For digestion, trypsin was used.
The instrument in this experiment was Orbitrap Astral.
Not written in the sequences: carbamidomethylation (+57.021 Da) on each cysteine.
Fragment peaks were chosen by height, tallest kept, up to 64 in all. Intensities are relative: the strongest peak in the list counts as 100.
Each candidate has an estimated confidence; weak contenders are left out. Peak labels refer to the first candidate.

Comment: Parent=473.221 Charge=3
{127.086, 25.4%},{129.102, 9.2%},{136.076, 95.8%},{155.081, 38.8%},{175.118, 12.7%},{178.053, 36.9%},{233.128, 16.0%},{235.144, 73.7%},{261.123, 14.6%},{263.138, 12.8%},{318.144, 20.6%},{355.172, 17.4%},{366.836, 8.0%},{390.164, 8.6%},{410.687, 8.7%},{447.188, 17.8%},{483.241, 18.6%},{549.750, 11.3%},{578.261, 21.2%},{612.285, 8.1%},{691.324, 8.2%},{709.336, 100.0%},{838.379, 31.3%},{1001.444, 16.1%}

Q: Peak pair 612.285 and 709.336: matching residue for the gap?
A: The peaks are 97.051 apart, matching proline (P) with residue mass 97.053.

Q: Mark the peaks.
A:
  127.09 int. GP-CO
  136.08 Imm-Y
  155.08 int. GP
  175.12 y1
  233.13 int. PY-CO
  235.14 a2
  261.12 int. PY
  263.14 b2
  318.14 int. YGP
  355.17 y6++
  366.84 y9+++
  390.16 int. PYE
  410.69 y7-H2O++
  447.19 int. GPYE
  483.24 y4
  549.75 y9++
  578.26 y10++
  612.29 y5
  691.32 y6-H2O
  709.34 y6
  838.38 y7
  1001.44 y8

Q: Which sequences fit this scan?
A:
1. VYGPYEPENGHR (confidence 99%)